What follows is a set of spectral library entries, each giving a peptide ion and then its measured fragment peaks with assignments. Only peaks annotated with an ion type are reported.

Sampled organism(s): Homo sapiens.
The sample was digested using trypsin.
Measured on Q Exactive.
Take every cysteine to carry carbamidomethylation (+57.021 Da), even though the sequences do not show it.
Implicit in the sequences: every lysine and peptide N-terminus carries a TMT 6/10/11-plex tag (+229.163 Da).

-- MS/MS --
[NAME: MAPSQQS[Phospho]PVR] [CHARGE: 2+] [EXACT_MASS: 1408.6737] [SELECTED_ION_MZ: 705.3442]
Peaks
mz:230.170, intensity:1.00, annotation:intact tag
mz:361.210, intensity:0.53, annotation:b1
mz:656.354, intensity:0.48, annotation:precursor-H3PO4 2+
mz:432.247, intensity:0.46, annotation:b2
mz:175.119, intensity:0.44, annotation:y1
mz:371.240, intensity:0.38, annotation:y3
mz:880.462, intensity:0.32, annotation:y8-H3PO4
mz:333.215, intensity:0.27, annotation:a1
mz:951.499, intensity:0.20, annotation:y9-H3PO4
mz:404.253, intensity:0.17, annotation:a2
mz:744.390, intensity:0.16, annotation:b5
mz:354.213, intensity:0.12, annotation:y3-NH3
mz:716.396, intensity:0.11, annotation:a5
mz:616.330, intensity:0.11, annotation:b4
mz:872.449, intensity:0.09, annotation:b6
mz:941.468, intensity:0.09, annotation:b7-H3PO4
mz:169.133, intensity:0.09, annotation:internal PV-CO
mz:167.081, intensity:0.09, annotation:internal PS-H2O
mz:158.092, intensity:0.08, annotation:y1-NH3
mz:197.129, intensity:0.07, annotation:internal PV
mz:440.260, intensity:0.06, annotation:y4-H3PO4
mz:112.087, intensity:0.06, annotation:imm R-NH3
mz:295.140, intensity:0.05, annotation:internal PSQ-H2O
mz:783.412, intensity:0.04, annotation:y7-H3PO4
mz:313.150, intensity:0.04, annotation:internal PSQ
mz:598.322, intensity:0.04, annotation:b4-H2O
mz:441.209, intensity:0.04, annotation:internal PSQQ
mz:588.338, intensity:0.04, annotation:a4
mz:844.453, intensity:0.04, annotation:a6
mz:185.092, intensity:0.03, annotation:internal PS
mz:257.160, intensity:0.03, annotation:y2-NH3
Chance of being right: 99%

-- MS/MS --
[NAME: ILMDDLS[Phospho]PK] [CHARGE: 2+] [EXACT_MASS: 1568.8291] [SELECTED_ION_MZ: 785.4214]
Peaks
mz:230.170, intensity:1.00, annotation:intact tag
mz:473.328, intensity:0.43, annotation:y2
mz:343.254, intensity:0.29, annotation:b1
mz:817.431, intensity:0.27, annotation:b5
mz:315.259, intensity:0.21, annotation:a1
mz:456.337, intensity:0.17, annotation:b2
mz:702.404, intensity:0.16, annotation:b4
mz:376.275, intensity:0.16, annotation:y1
mz:655.432, intensity:0.10, annotation:y4-H3PO4
mz:736.433, intensity:0.10, annotation:precursor-H3PO4 2+
mz:999.534, intensity:0.09, annotation:b7-H3PO4
mz:587.376, intensity:0.06, annotation:b3
mz:1129.609, intensity:0.05, annotation:y8-H3PO4
mz:770.459, intensity:0.05, annotation:y5-H3PO4
mz:542.348, intensity:0.05, annotation:y3-H3PO4
mz:1016.523, intensity:0.04, annotation:y7-H3PO4
mz:885.486, intensity:0.04, annotation:y6-H3PO4
mz:428.344, intensity:0.03, annotation:a2
mz:930.512, intensity:0.03, annotation:b6
mz:559.383, intensity:0.02, annotation:a3
Chance of being right: 99%